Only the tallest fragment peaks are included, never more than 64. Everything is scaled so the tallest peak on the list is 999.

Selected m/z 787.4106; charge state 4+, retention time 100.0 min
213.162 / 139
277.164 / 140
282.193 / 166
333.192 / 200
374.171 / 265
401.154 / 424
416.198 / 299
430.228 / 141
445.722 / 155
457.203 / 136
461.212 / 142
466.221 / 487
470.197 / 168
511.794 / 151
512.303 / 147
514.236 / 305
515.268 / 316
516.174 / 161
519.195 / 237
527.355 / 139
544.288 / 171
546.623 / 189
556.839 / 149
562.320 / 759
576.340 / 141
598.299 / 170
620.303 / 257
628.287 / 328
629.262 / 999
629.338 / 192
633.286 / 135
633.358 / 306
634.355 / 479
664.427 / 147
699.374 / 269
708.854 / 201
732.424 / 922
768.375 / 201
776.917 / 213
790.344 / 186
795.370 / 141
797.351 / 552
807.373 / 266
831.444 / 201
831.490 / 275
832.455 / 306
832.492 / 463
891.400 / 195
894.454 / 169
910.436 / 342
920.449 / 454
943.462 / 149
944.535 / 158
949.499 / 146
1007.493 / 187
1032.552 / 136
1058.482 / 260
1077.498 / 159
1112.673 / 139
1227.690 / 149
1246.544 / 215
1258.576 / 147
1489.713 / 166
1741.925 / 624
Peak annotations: 562.320 = y(5), 633.358 = y(6) +A, 732.424 = y(7) +V, 831.490 = y(8) +V, 1112.673 = y(11) +PAL, 556.839 = y(11)²⁺, 1227.690 = y(12) +D, 416.198 = b(4), 515.268 = b(5) +V, 807.373 = b(7) +YE, 920.449 = b(8) +L, 1007.493 = b(9) +S, 790.344 = b(7)-NH3, 1077.498 = b(10)-NH3, 514.236 = int LPC(+71.04)E, 629.262 = int PC(+71.04)EID
Sequence: VAMNVYELSSAAGLPC(+71.04)EIDPALVVALSSQK - fairly high
Mods: propionamide on C16 | Molecular formula: C138H228N34O45S2 | Calculated monoisotopic mass: 3145.6039 Da | Error: +3.0 ppm | Backbone bonds with an ion: 11 of 29 | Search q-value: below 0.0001 | Neutral mass: 3145.613 Da | Residues the ladder does not order: V1-N4, Y6-E7, S10-I18, P20-L22, L26-K30

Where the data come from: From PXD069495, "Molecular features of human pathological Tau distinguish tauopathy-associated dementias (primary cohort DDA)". Species sampled: Homo sapiens. The sample: material: cerebral cortex; clinical group: Alzheimer disease; extract: sarkosyl-insoluble fraction. Digested with trypsin. Spectra from timsTOF Pro.